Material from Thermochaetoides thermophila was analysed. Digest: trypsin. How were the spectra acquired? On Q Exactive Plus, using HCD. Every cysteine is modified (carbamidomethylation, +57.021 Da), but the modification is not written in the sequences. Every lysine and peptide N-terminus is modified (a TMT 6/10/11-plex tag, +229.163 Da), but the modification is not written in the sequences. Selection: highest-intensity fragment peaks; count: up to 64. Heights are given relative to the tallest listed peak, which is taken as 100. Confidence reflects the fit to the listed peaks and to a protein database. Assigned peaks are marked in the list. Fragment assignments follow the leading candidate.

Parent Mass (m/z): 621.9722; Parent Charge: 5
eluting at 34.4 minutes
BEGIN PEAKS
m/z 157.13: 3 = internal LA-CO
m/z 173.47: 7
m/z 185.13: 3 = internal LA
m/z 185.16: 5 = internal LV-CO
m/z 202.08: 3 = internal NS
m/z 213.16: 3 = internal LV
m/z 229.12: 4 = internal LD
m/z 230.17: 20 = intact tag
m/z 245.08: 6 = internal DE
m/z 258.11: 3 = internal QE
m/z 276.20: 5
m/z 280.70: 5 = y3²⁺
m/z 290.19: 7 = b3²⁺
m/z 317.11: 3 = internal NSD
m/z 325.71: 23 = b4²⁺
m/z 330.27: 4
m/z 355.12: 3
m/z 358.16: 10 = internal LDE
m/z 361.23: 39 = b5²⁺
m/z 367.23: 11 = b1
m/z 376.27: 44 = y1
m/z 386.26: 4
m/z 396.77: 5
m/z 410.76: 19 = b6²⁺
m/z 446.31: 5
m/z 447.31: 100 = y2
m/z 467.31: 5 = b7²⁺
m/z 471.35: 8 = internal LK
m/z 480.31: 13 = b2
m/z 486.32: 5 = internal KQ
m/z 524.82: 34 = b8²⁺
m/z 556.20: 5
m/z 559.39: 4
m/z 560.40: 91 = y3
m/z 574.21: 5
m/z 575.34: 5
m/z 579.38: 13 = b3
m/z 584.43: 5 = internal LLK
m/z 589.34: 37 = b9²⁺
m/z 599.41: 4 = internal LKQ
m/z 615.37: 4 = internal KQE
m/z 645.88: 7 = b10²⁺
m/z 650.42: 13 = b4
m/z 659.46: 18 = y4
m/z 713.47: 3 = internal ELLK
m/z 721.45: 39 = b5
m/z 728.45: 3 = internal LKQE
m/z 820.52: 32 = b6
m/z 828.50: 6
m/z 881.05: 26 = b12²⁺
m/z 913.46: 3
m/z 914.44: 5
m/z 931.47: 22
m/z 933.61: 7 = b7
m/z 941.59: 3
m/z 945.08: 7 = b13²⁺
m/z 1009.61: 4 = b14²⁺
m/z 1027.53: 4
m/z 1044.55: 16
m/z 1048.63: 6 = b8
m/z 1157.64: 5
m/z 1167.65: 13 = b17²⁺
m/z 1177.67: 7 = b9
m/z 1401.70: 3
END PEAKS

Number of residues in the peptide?
Length: 22 residues.

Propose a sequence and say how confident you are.
HLVAAVLDELLKQENSDLVLAK (confidence 0.99)

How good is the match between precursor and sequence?
The calculated value is m/z 621.9756, and the resulting error is -5.5 ppm.

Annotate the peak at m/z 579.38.
m/z 579.38, ion b3, the first 3 residues (HLV), charge 1+.

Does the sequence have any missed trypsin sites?
Missed sites: 1, after K12.

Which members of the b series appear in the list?
b1, b2, b3, b4, b5, b6, b7, b8, b9, b10, b12, b13, b14 and b17.